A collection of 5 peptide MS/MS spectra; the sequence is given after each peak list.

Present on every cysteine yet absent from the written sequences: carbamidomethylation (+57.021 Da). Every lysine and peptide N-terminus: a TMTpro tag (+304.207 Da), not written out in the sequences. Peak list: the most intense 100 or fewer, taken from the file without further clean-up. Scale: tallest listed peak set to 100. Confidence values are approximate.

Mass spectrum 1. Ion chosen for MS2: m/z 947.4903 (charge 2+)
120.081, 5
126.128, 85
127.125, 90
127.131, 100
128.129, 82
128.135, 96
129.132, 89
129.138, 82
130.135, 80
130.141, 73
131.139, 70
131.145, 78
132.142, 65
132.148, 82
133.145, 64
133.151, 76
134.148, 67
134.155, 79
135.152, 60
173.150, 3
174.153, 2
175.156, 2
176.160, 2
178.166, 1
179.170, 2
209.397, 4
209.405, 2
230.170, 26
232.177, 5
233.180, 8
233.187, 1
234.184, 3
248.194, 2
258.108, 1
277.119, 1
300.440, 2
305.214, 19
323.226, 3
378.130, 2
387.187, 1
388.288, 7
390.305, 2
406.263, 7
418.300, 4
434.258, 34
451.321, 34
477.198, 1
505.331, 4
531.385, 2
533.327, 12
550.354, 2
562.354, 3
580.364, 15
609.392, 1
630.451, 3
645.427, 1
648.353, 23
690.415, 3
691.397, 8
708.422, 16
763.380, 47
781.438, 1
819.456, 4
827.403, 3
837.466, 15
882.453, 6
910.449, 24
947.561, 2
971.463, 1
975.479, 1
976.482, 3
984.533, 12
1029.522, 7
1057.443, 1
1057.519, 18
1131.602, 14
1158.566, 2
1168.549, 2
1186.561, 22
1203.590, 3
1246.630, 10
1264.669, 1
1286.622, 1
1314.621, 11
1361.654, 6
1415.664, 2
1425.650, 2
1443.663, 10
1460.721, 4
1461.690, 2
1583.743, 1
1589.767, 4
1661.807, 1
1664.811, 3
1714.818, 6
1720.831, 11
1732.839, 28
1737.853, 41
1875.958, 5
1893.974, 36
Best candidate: EVDDFFEQEK [confident, 99%]
Interpreted peaks: 120.081 imm F, 126.128 tag reporter, 127.125 tag reporter, 127.131 tag reporter, 128.129 tag reporter, 128.135 tag reporter, 129.132 tag reporter, 129.138 tag reporter, 130.135 tag reporter, 130.141 tag reporter, 131.139 tag reporter, 131.145 tag reporter, 132.142 tag reporter, 132.148 tag reporter, 133.145 tag reporter, 133.151 tag reporter, 134.148 tag reporter, 134.155 tag reporter, 135.152 tag reporter, 258.108 int. EQ, 277.119 int. FE, 305.214 tag ion, 378.130 int. DDF, 406.263 a(1), 434.258 b(1), 451.321 y(1), 477.198 int. VDDF, 505.331 a(2), 533.327 b(2), 562.354 y(2)-H2O, 580.364 y(2), 648.353 b(3), 690.415 y(3)-H2O, 691.397 y(3)-NH3, 708.422 y(3), 763.380 b(4), 819.456 y(4)-H2O, 837.466 y(4), 882.453 a(5), 910.449 b(5), 984.533 y(5), 1029.522 a(6), 1057.519 b(6), 1131.602 y(6), 1158.566 a(7), 1168.549 b(7)-H2O, 1186.561 b(7), 1246.630 y(7), 1286.622 a(8), 1314.621 b(8), 1361.654 y(8), 1415.664 a(9), 1425.650 b(9)-H2O, 1443.663 b(9), 1460.721 y(9), 1893.974 parent

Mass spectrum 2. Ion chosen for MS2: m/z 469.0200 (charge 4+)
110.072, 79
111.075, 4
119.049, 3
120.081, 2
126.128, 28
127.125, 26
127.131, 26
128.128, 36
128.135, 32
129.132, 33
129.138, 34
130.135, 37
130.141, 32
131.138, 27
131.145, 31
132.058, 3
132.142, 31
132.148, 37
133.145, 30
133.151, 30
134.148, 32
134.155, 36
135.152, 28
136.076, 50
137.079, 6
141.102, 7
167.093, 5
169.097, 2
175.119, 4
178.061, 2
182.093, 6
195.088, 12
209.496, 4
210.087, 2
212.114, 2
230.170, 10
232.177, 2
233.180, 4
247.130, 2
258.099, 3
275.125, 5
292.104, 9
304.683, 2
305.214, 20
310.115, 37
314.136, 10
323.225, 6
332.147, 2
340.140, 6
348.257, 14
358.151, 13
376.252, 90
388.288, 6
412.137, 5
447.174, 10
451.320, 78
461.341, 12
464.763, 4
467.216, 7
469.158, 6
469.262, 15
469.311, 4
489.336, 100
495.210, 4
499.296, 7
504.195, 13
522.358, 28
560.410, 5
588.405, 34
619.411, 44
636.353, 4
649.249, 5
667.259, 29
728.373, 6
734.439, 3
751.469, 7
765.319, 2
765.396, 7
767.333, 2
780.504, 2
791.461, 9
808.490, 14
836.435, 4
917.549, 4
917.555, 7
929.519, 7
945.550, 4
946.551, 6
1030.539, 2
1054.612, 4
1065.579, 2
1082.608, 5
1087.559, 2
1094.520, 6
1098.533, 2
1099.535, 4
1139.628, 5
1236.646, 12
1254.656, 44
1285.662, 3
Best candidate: ALVYGHHGDPAK [confident, 99%]
Interpreted peaks: 110.072 imm H, 111.075 imm H isotope, 126.128 tag reporter, 127.125 tag reporter, 127.131 tag reporter, 128.128 tag reporter, 128.135 tag reporter, 129.132 tag reporter, 129.138 tag reporter, 130.135 tag reporter, 130.141 tag reporter, 131.138 tag reporter, 131.145 tag reporter, 132.142 tag reporter, 132.148 tag reporter, 133.145 tag reporter, 133.151 tag reporter, 134.148 tag reporter, 134.155 tag reporter, 135.152 tag reporter, 136.076 imm Y, 137.079 imm Y isotope, 141.102 int. PA-CO, 167.093 int. GH-CO, 169.097 int. PA, 195.088 int. GH, 247.130 int. HH-CO, 275.125 int. HH, 305.214 tag ion, 310.115 int. HGD, 332.147 int. GHH, 348.257 a(1), 358.151 int. YGH, 376.252 b(1), 447.174 int. HHGD, 451.320 y(1), 461.341 a(2), 464.763 y(6) 2+, 489.336 b(2), 495.210 int. YGHH, 522.358 y(2), 560.410 a(3), 588.405 b(3), 619.411 y(3), 734.439 y(4), 751.469 b(4), 791.461 y(5), 808.490 b(5), 917.555 a(6), 945.550 b(6), 1054.612 a(7), 1065.579 y(7), 1082.608 b(7), 1139.628 b(8), 1236.646 b(9)-H2O, 1254.656 b(9), 1285.662 y(9)

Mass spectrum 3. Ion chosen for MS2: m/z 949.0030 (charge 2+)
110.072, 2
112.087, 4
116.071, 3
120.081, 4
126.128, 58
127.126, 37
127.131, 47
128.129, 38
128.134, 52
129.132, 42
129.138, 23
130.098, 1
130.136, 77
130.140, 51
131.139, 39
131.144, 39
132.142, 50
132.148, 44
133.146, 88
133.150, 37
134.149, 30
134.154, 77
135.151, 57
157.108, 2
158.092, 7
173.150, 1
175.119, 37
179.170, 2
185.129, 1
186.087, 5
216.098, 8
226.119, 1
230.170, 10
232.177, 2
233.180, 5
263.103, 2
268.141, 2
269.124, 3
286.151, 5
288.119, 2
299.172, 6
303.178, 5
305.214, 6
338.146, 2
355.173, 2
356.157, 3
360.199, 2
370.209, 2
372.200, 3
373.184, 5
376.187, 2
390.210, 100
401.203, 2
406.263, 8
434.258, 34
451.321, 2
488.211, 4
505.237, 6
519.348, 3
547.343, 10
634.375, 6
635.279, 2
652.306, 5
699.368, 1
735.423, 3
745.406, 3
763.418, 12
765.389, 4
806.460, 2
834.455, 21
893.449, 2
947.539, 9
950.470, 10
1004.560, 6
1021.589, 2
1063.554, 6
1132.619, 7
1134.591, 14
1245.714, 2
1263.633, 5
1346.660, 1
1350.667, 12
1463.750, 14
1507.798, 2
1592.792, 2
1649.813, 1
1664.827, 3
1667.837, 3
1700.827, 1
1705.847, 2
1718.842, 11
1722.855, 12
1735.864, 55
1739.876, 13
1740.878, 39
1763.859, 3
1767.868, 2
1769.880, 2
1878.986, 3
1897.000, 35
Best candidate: ELSEALGQIFDSQR [confident, 99%]
Interpreted peaks: 112.087 imm R-NH3, 120.081 imm F, 126.128 tag reporter, 127.126 tag reporter, 127.131 tag reporter, 128.129 tag reporter, 128.134 tag reporter, 129.132 tag reporter, 129.138 tag reporter, 130.136 tag reporter, 130.140 tag reporter, 131.139 tag reporter, 131.144 tag reporter, 132.142 tag reporter, 132.148 tag reporter, 133.146 tag reporter, 133.150 tag reporter, 134.149 tag reporter, 134.154 tag reporter, 135.151 tag reporter, 157.108 y(1)-H2O, 158.092 y(1)-NH3, 175.119 y(1), 185.129 int. AL, 186.087 int. GQ, 216.098 int. SQ, 263.103 int. FD, 286.151 y(2)-NH3, 288.119 int. SEA, 299.172 int. LGQ, 303.178 y(2), 305.214 tag ion, 370.209 int. ALGQ, 372.200 y(3)-H2O, 373.184 y(3)-NH3, 376.187 int. IFD, 390.210 y(3), 401.203 int. LSEA, 406.263 a(1), 434.258 b(1), 488.211 y(4)-NH3, 505.237 y(4), 519.348 a(2), 547.343 b(2), 634.375 b(3), 635.279 y(5)-NH3, 652.306 y(5), 735.423 a(4), 745.406 b(4)-H2O, 763.418 b(4), 765.389 y(6), 806.460 a(5), 834.455 b(5), 893.449 y(7), 1004.560 b(7), 1063.554 y(9), 1132.619 b(8), 1134.591 y(10), 1263.633 y(11), 1350.667 y(12), 1463.750 y(13), 1507.798 b(11), 1897.000 parent

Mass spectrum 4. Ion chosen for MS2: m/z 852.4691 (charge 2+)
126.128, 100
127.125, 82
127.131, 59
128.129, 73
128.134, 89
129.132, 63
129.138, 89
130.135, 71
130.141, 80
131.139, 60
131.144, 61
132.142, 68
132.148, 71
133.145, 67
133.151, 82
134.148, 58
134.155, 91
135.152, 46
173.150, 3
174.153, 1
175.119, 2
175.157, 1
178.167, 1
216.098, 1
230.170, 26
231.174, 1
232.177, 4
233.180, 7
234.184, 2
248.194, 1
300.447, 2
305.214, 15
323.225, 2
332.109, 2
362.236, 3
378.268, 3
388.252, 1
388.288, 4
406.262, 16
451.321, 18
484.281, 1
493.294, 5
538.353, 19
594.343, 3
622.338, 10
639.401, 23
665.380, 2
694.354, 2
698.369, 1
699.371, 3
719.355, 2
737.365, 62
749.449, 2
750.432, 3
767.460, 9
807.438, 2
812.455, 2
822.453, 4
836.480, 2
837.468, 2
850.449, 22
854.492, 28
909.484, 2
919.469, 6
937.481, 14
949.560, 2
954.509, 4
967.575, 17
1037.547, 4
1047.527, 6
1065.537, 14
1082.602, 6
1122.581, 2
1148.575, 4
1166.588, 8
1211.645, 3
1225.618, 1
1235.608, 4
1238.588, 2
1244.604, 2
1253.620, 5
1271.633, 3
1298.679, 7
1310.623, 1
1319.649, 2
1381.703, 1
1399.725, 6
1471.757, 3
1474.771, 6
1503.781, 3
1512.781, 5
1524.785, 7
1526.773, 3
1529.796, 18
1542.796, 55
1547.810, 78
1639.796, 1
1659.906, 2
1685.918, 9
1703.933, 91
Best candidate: TSEDISQTSK [confident, 99%]
Interpreted peaks: 126.128 tag reporter, 127.125 tag reporter, 127.131 tag reporter, 128.129 tag reporter, 128.134 tag reporter, 129.132 tag reporter, 129.138 tag reporter, 130.135 tag reporter, 130.141 tag reporter, 131.139 tag reporter, 131.144 tag reporter, 132.142 tag reporter, 132.148 tag reporter, 133.145 tag reporter, 133.151 tag reporter, 134.148 tag reporter, 134.155 tag reporter, 135.152 tag reporter, 216.098 int. SQ, 305.214 tag ion, 332.109 int. SED, 378.268 a(1), 406.262 b(1), 451.321 y(1), 493.294 b(2), 538.353 y(2), 594.343 a(3), 622.338 b(3), 639.401 y(3), 719.355 b(4)-H2O, 737.365 b(4), 749.449 y(4)-H2O, 750.432 y(4)-NH3, 767.460 y(4), 822.453 a(5), 836.480 y(5)-H2O, 837.468 y(5)-NH3, 850.449 b(5), 854.492 y(5), 909.484 a(6), 919.469 b(6)-H2O, 937.481 b(6), 949.560 y(6)-H2O, 967.575 y(6), 1037.547 a(7), 1047.527 b(7)-H2O, 1065.537 b(7), 1082.602 y(7), 1148.575 b(8)-H2O, 1166.588 b(8), 1211.645 y(8), 1225.618 a(9), 1235.608 b(9)-H2O, 1253.620 b(9), 1298.679 y(9), 1703.933 parent

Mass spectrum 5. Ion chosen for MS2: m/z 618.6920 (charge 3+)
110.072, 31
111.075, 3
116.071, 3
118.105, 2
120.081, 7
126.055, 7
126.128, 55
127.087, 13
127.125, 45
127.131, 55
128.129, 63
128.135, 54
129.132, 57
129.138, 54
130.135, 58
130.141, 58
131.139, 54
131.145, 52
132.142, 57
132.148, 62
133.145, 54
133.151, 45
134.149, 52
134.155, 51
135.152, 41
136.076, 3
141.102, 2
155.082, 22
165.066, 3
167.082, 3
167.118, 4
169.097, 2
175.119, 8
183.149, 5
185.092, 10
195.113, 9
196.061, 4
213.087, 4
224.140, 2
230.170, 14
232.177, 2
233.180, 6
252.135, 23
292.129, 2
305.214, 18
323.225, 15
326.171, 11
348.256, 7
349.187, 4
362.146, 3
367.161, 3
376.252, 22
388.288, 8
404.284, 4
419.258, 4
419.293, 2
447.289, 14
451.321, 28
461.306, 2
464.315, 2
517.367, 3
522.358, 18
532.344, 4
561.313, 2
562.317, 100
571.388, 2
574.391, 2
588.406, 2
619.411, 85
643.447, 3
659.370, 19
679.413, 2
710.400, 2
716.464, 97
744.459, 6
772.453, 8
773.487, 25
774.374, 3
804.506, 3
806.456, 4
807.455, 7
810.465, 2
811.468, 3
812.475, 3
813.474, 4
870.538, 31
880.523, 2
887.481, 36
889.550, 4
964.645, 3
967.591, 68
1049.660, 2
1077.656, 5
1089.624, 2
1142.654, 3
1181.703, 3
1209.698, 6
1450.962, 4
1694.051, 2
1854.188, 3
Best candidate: AADPIDPPGPPAK [confident, 99%]
Interpreted peaks: 126.128 tag reporter, 127.087 int. PG-CO, 127.125 tag reporter, 127.131 tag reporter, 128.129 tag reporter, 128.135 tag reporter, 129.132 tag reporter, 129.138 tag reporter, 130.135 tag reporter, 130.141 tag reporter, 131.139 tag reporter, 131.145 tag reporter, 132.142 tag reporter, 132.148 tag reporter, 133.145 tag reporter, 133.151 tag reporter, 134.149 tag reporter, 134.155 tag reporter, 135.152 tag reporter, 141.102 int. PA-CO, 155.082 int. PG, 167.118 int. PP-CO, 169.097 int. PA, 185.092 int. DP-CO, 195.113 int. PP, 213.087 int. DP, 252.135 int. PPG, 305.214 tag ion, 326.171 int. DPI, 348.256 a(1), 349.187 int. PPGP, 367.161 int. DPPG, 376.252 b(1), 419.293 a(2), 447.289 b(2), 451.321 y(1), 522.358 y(2), 562.317 b(3), 659.370 b(4), 716.464 y(4), 744.459 a(5), 772.453 b(5), 773.487 y(5), 870.538 y(6), 887.481 b(6), 967.591 y(7)

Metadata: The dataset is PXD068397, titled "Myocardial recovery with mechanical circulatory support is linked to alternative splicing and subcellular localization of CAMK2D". The specimen is from Homo sapiens. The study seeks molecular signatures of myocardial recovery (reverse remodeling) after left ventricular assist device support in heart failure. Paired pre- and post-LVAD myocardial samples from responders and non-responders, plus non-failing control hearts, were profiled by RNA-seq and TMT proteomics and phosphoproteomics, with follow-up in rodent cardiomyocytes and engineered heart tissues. Heart tissue reduced/alkylated (TCEP, chloroacetamide), SP3 Lys-C/trypsin digestion, TiO2 then Fe-NTA phosphopeptide enrichment, TMTpro labelling, high-pH reversed-phase fractionation into 12 fractions, nanoLC C18 on Q Exactive HF-X, DDA top15 HCD. The protease here was trypsin. Mass spectrometer used: Q Exactive HF-X. Fragments with a clear isotope pattern were recalculated as singly charged ions.